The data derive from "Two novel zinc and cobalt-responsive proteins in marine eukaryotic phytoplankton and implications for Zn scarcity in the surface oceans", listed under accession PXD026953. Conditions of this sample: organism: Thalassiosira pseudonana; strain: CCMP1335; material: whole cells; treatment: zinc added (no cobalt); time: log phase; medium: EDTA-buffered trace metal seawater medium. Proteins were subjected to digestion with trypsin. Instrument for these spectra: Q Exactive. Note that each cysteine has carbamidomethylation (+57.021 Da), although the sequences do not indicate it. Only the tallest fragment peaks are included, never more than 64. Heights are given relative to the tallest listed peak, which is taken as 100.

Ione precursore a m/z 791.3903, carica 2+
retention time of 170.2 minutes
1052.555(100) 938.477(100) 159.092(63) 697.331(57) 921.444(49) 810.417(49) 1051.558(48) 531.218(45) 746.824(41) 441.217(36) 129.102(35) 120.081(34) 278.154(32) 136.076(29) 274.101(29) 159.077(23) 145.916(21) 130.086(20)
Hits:
1) TGDWALQIGQAYMK | 99%
Modified residues: none
Calculated mass: 1580.7657 Da
Precursor mass error: +0.2 ppm
Intensity explained: 76%
Observed mass: 1580.766 Da
Order not fixed by the main ion series: T1-G2, W4-A5, G9-A11, M13-K14
Ions assigned:
| m/z | ion |
|---|---|
| 129.102 | y1-H2O |
| 130.086 | y1-NH3 |
| 136.076 | immonium Y |
| 159.077 | b2 |
| 159.092 | immonium W |
| 274.101 | b3 |
| 278.154 | y2 |
| 441.217 | y3 |
| 531.218 | b5 |
| 697.331 | y6 |
| 810.417 | y7 |
| 921.444 | y8-NH3 |
| 938.477 | y8 |
| 1051.558 | y9 |